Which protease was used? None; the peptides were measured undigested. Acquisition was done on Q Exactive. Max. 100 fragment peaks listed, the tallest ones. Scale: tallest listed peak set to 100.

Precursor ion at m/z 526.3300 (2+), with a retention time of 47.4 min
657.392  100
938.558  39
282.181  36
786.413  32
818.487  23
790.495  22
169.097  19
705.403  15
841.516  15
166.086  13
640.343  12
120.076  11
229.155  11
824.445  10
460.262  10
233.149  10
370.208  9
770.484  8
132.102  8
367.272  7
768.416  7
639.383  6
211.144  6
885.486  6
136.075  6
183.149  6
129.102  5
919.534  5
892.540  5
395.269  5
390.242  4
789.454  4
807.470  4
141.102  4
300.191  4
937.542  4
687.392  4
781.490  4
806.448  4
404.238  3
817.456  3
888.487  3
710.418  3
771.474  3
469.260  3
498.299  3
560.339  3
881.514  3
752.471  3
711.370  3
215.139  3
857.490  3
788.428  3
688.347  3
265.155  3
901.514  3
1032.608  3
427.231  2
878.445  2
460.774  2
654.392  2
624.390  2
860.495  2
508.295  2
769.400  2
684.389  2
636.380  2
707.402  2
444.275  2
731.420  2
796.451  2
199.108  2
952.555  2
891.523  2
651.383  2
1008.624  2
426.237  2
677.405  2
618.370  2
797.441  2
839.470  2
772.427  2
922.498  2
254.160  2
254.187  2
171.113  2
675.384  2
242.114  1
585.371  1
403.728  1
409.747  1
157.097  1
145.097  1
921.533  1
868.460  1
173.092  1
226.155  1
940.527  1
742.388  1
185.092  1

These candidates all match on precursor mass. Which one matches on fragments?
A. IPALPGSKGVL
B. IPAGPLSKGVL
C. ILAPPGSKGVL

Answer: A
The b and y ions that match come to 11 for A, 8 for B and 7 for C.

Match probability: 95%
Assigned peaks: y7 (657.392); y10 (938.558); b3 (282.181); y9 (841.516); internal-PGSK (370.208); y8 (770.484); y1 (132.102); a4 (367.272); y7-H2O (639.383); b2 (211.144); a2 (183.149); b4 (395.269); y6 (560.339); y8-H2O (752.471); internal-PGSKG (427.231); b10^2 (460.774); b7 (636.380); b7-H2O (618.370); a3 (254.187); internal-PGS (242.114); y10-NH3 (921.533)